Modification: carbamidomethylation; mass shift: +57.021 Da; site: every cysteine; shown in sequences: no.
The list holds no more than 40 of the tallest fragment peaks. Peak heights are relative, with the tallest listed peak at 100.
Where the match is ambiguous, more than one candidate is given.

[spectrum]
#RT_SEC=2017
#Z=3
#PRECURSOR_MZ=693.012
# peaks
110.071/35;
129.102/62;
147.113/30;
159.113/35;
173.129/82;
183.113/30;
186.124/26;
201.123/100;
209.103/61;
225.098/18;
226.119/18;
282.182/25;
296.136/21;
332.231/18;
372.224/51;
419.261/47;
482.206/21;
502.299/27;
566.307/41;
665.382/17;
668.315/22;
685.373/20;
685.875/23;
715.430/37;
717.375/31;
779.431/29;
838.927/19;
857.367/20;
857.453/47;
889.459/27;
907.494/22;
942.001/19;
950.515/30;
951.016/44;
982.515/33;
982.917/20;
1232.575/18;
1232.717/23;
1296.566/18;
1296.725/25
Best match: ISVTNEHSESTLNVM[+15.9949]SGKK
Probability correct: 0.90
Molecular formula: C85H145N25O33S | Theoretical neutral mass: 2076.0157 Da | Share of listed intensity explained: 38% | Order not fixed by the main ion series: I1-S2, V3-V14, G17-K18
Annotation:
| m/z | ion |
|---|---|
| 201.123 | b2 |
| 173.129 | a2 |
| 129.102 | y1-H2O |
| 419.261 | y4 |
| 566.307 | y5 |
| 110.071 | imm. H |
| 183.113 | b2-H2O |
| 147.113 | y1 |
| 502.299 | y5-CH4SO |
| 282.182 | b3-H2O |
| 332.231 | y3 |

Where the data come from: Taxonomy: Homo sapiens. Conditions of this sample: clinical group: histologically normal; time: adult; material: frontal cortex; extract: basic reversed-phase peptide fractionation; method: basic reversed-phase fractionation, LTQ Orbitrap Elite; fraction: 17. Peptides were generated by digestion with trypsin. Fragmentation: HCD.